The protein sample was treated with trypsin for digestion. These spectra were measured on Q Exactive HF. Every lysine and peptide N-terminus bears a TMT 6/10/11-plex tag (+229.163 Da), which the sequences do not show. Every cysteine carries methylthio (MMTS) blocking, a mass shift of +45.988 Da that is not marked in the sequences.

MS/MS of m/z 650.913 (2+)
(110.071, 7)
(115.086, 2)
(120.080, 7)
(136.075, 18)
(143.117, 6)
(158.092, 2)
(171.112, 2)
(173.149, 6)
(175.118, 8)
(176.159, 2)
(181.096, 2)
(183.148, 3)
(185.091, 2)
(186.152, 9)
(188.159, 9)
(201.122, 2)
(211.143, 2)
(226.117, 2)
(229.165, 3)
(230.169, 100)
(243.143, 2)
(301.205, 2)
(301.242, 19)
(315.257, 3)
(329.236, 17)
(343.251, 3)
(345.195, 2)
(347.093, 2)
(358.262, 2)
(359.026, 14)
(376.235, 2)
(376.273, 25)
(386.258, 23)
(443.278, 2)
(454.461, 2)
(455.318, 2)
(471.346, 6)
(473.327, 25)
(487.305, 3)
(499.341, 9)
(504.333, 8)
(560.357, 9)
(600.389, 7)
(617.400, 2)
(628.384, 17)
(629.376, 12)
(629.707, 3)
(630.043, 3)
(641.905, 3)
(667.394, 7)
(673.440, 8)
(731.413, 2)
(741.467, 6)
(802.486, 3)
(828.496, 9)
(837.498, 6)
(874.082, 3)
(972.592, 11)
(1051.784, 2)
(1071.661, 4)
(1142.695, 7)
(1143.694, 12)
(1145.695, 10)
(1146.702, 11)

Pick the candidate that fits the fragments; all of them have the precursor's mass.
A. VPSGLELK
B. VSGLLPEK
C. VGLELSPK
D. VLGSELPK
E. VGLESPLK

Answer: C, VGLELSPK.

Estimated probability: 99%
Interpreted peaks: 230.169 intact tag, 301.242 a(1), 329.236 b(1), 358.262 a(2), 376.273 y(1), 386.258 b(2), 455.318 y(2)-H2O, 471.346 a(3), 473.327 y(2), 499.341 b(3), 560.357 y(3), 600.389 a(4), 628.384 b(4), 641.905 prec-H2O 2+, 673.440 y(4), 741.467 b(5), 802.486 y(5), 828.496 b(6), 972.592 y(7)